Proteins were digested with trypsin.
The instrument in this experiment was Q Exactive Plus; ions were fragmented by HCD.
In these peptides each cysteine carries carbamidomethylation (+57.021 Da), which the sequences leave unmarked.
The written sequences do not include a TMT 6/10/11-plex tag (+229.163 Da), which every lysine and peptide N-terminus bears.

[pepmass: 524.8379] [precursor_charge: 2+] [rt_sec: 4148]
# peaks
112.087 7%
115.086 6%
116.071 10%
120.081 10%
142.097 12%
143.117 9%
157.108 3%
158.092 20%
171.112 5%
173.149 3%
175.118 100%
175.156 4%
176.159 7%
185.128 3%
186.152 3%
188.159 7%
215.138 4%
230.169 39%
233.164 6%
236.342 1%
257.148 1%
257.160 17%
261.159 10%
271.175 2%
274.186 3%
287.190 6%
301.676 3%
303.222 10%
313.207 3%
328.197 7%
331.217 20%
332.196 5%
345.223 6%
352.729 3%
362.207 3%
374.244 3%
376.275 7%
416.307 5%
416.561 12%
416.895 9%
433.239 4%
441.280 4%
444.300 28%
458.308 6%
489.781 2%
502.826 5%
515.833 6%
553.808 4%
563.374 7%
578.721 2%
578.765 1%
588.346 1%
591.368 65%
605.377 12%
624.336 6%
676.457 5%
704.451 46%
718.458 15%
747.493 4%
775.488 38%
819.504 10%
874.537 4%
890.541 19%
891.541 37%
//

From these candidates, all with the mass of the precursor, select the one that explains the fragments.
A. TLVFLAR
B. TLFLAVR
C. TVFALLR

B: TLFLAVR. Match counts for b and y ions: 5 for A, 11 for B and 3 for C.

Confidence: near certain, 99%
Fragment matches: 112.087 imm R-NH3; 120.081 imm F; 143.117 internal AV-CO; 157.108 y1-H2O; 158.092 y1-NH3; 171.112 internal AV; 175.118 y1; 185.128 internal LA; 230.169 tag ion; 233.164 internal LF-CO; 257.160 y2-NH3; 261.159 internal LF; 274.186 y2; 303.222 a1; 328.197 y3-NH3; 331.217 b1; 332.196 internal FLA; 345.223 y3; 374.244 internal LFL; 416.307 a2; 441.280 y4-NH3; 444.300 b2; 458.308 y4; 515.833 parent-H2O++; 563.374 a3; 588.346 y5-NH3; 591.368 b3; 605.377 y5; 676.457 a4; 704.451 b4; 718.458 y6; 747.493 a5; 775.488 b5